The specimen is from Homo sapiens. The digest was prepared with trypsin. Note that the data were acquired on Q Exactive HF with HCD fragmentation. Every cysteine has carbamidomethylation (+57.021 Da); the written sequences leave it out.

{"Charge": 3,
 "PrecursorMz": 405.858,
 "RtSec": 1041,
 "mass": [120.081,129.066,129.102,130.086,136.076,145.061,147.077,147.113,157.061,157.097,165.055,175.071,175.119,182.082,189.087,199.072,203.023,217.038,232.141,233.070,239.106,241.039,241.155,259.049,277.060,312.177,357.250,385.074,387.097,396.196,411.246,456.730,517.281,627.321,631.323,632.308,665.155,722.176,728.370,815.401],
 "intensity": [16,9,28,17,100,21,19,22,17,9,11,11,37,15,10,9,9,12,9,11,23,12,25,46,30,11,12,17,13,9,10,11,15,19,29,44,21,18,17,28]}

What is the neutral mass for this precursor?
1214.552 Da, which is the difference m/z − 1.00728 multiplied by 3.

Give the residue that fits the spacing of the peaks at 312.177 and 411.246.
They sit 99.069 apart, and that matches valine (V) (residue mass 99.068).

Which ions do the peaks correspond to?
175.119 (y(1)) | 312.177 (y(2)) | 411.246 (y(3)) | 627.321 (y(5)) | 728.370 (y(6)) | 815.401 (y(7)) | 456.730 (y(8)(2+)) | 175.071 (b(2)) | 157.061 (b(2)-H2O) | 147.077 (a(2))

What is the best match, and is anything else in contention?
SSEPSTSEVHR (confidence 99%)

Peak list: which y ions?
y1, y2, y3, y5, y6, y7 and y8.

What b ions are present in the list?
b2.

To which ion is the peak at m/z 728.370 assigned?
m/z 728.370 represents y(6), namely the last 6 residues (TSEVHR), charge 1+.

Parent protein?
Isoform 3 of Tyrosine-protein kinase Fer (FER, P16591-3), residues 31 to 41.